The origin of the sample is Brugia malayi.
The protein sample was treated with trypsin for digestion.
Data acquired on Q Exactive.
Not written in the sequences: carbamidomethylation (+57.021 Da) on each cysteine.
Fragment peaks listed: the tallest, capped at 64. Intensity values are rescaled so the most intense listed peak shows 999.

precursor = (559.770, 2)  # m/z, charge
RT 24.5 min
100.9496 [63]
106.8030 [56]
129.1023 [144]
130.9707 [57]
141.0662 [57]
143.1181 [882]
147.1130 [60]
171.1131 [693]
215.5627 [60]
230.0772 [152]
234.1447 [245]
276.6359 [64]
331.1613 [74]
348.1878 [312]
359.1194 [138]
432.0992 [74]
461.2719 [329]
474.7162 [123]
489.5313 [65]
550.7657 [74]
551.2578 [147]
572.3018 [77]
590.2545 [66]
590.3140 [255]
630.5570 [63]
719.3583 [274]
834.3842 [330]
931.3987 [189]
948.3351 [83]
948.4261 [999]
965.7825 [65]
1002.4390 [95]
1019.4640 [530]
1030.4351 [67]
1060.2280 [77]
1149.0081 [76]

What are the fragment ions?
y1 147.1130; y2 234.1447; y3 348.1878; y4 461.2719; y5 590.3140; y6 719.3583; y7 834.3842; y8 948.4261; y8²⁺ 474.7162; y9 1019.4640; b2 171.1131; y1-H2O 129.1023; y3-NH3 331.1613; y5-H2O 572.3018; y8-NH3 931.3987; y9-NH3 1002.4390; a2 143.1181; precursor-H2O²⁺ 550.7657; precursor-NH3²⁺ 551.2578; int(ND) 230.0772; int(NDE) 359.1194

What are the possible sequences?
#1 VANDEELNSK | 99%

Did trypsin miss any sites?
None.

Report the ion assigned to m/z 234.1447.
You are looking at y2 at m/z 234.1447, which corresponds to the last 2 residues (SK), charge 1+.

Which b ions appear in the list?
b2.

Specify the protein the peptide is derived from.
Polyadenylate-binding protein (bma-pab-2.2, A0A0K0JX02), residues 137 to 146 (shared; other genes: 1).